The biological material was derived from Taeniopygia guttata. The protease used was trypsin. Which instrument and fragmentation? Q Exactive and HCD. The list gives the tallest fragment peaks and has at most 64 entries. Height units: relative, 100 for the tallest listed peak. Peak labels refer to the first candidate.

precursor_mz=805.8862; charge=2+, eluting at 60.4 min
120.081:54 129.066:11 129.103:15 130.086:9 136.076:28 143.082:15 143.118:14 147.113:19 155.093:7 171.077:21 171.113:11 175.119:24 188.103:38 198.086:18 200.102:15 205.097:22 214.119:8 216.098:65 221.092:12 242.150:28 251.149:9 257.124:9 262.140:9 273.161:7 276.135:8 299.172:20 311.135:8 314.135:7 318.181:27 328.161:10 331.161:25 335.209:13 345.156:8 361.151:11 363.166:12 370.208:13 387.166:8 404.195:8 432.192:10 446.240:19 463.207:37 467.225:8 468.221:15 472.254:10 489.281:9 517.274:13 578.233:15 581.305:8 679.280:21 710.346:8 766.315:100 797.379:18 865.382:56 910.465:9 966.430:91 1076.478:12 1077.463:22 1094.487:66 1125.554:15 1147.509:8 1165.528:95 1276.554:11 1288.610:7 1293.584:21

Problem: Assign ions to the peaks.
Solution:
y6	766.315
y10	1165.528
y8	966.430
y9	1094.487
y7	865.382
F immonium	120.081
y3	463.207
internal-IQ	242.150
b3	318.181
y1	175.119
b2	205.097
y9-17	1077.463
y5	679.280
y11	1293.584
internal-GIQ	299.172
b4	446.240
internal-QA	200.102
y4	578.233
internal-GI-28	143.118
b5	517.274
internal-GIQA	370.208
y9-18	1076.478
y11-17	1276.554
internal-GI	171.113
internal-QAQ	328.161
a5	489.281
y10-18	1147.509

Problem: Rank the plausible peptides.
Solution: {"FGIQAQTVSTDC[+57.0215]QR": "very strong"}

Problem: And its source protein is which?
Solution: Proteasome subunit beta (PSMB3, A0A674H926), residues 61 to 74; number of other genes with the same peptide: 2.